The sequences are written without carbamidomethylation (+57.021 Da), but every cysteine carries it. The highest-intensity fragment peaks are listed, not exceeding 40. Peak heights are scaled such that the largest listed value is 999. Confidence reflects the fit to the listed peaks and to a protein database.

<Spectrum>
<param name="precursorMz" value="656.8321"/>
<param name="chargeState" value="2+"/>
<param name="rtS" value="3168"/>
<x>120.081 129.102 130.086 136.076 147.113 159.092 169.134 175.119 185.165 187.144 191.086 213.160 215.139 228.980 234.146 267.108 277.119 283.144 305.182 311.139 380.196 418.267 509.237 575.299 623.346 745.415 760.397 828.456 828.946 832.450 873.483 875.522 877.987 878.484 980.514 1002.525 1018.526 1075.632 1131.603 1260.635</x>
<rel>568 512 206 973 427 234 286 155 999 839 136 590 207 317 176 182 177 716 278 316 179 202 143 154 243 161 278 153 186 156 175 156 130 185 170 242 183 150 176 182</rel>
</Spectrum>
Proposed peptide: YFELHEIFSK, confident, 99%
Chemical formula: C64H89N13O17
Error: -0.2 ppm
Intensity explained: 45%
Bond coverage: 7 of 9
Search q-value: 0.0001
Neutral mass: 1311.650 Da
Stretches of unproven order: E6-F8
Peak assignments:
ion	m/z
y1	147.113
y2	234.146
y5	623.346
y6	760.397
y7	873.483
y8	1002.525
y9^2+	575.299
b2	311.139
y1-H2O	129.102
y1-NH3	130.086
y9-H2O	1131.603
a2	283.144
ELHE internal	509.237
imm F	120.081
imm Y	136.076

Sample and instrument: Sample details: organism: Metallosphaera javensis; material: whole cells; treatment: none (host monoculture). The enzyme used for digestion was trypsin. Data were collected with HCD fragmentation on Orbitrap Exploris 480.